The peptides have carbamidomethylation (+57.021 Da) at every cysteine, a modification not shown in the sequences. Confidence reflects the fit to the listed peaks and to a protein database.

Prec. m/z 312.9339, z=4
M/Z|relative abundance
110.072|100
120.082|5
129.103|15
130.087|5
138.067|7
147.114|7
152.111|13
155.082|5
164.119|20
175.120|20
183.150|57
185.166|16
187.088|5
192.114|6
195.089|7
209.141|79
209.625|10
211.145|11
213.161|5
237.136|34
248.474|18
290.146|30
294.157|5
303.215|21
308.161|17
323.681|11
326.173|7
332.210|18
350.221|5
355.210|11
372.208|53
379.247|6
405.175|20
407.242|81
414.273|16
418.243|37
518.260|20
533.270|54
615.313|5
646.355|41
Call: HVLGVPLDDRK (0.99)
Modified residues: none
Calculated monoisotopic mass: 1247.6986 Da
Bonds covered: 9 of 10
Source protein: Solute carrier family 2, facilitated glucose transporter member 2 (SLC2A2, P11168)
Position in protein: 44-54
Measured neutral mass: 1247.706 Da
Explained peaks: y1 +K 147.11; y2 +R 303.22; y2^2 152.11; y3 +D 418.24; y3^2 209.63; y4 +D 533.27; y5 +L 646.36; y5^2 323.68; y6^2 +P 372.21; y6^3 248.47; b2 +HV 237.14; b3 +L 350.22; b4 +G 407.24; y1-H2O 129.10; y1-NH3 130.09; b3-H2O 332.21; a2 209.14; a4 379.25; internal-PL-CO 183.15; internal-VL-CO 185.17; internal-PL 211.15; internal-VL 213.16; internal-PLD 326.17; imm H 110.07

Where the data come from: This one is from Homo sapiens. Experimental condition: method: Q Exactive, LC-MS/MS. Digestion of the proteins employed trypsin. Fragmented using HCD.